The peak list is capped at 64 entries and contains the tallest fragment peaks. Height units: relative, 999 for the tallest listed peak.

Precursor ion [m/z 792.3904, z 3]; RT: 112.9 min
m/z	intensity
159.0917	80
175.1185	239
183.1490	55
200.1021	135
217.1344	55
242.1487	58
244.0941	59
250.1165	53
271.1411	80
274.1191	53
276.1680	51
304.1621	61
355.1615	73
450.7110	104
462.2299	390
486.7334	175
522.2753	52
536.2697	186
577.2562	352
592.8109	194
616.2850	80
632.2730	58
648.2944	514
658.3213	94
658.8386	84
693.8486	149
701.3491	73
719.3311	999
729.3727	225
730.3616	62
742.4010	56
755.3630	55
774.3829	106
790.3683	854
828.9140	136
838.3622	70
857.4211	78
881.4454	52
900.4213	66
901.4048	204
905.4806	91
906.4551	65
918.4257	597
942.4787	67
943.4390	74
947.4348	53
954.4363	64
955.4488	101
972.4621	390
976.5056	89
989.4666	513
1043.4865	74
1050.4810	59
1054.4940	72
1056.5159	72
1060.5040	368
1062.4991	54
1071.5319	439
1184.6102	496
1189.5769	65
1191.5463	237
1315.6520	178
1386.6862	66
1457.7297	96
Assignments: y1+ 175.1185, y2+ 304.1621, y4+ 462.2299, y5+ 577.2562, y6+ 648.2944, y7+ 719.3311, y8+ 790.3683, y9+ 918.4257, y10+ 989.4666, y11+ 1060.5040, y12+ 1191.5463, b6+ 616.2850, b7+ 729.3727, b9+ 972.4621, b9++ 486.7334, b10+ 1071.5319, b10++ 536.2697, b11+ 1184.6102, b11++ 592.8109, b12+ 1315.6520, b13+ 1386.6862, b13++ 693.8486, b14+ 1457.7297, b16++ 828.9140, y9-H2O+ 900.4213, y9-NH3+ 901.4048, y9-H2O++ 450.7110, b10-NH3+ 1054.4940, AQ internal 200.1021, LQ internal 242.1487, QD internal 244.0941, AAQ internal 271.1411, MAA internal 274.1191
Best candidate: KISDGDLQDVLMAAQAAADSAER
Certainty: 0.99
Chemical formula: C97H163N29O38S
Precursor mass error: +2.5 ppm
Bonds covered: 15 of 22
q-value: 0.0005
Observed mass: 2374.149 Da

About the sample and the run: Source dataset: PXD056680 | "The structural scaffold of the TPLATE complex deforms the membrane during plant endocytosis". Source species: Arabidopsis thaliana. Proteins were subjected to digestion with trypsin.